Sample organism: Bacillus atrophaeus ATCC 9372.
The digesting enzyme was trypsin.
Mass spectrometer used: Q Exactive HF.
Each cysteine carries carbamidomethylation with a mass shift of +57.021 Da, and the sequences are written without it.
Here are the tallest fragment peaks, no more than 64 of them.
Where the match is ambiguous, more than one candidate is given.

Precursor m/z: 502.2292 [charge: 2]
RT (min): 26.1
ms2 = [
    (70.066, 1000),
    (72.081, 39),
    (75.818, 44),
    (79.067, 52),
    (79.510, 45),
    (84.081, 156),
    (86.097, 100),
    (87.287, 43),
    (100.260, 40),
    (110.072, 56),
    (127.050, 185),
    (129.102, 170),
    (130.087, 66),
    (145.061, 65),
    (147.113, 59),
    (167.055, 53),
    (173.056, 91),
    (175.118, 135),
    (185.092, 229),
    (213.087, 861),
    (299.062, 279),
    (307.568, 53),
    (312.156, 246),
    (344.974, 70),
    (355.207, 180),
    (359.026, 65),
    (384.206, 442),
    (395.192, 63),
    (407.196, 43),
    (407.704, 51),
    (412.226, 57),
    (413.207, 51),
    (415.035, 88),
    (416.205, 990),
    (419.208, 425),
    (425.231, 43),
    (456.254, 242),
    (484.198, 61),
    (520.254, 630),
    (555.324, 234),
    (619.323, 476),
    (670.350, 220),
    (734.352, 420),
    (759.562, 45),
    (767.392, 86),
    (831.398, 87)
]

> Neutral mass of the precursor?
That works out to 1002.444 Da: (m/z − 1.00728) × 2.

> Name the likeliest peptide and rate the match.
GDPDVTPM(+15.99)R - confident

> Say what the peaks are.
y1 at 175.118 | y3 at 419.208 | y4 at 520.254 | y5 at 619.323 | y6 at 734.352 | y7 at 831.398 | y7++ at 416.205 | b2 at 173.056 | b5 at 484.198 | y3-CH4SO at 355.207 | y4-CH4SO at 456.254 | y5-CH4SO at 555.324 | y6-CH4SO at 670.350 | y7-CH4SO++ at 384.206 | y7-H2O++ at 407.196 | a2 at 145.061 | internal DP-CO at 185.092 | internal DP at 213.087 | internal PDV at 312.156 | imm P at 70.066 | imm V at 72.081

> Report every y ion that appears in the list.
y1, y3, y4, y5, y6 and y7.

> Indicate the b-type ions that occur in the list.
b2 and b5.

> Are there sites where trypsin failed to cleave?
Zero.

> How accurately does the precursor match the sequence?
Calculated m/z 502.2293 implies an error of -0.2 ppm.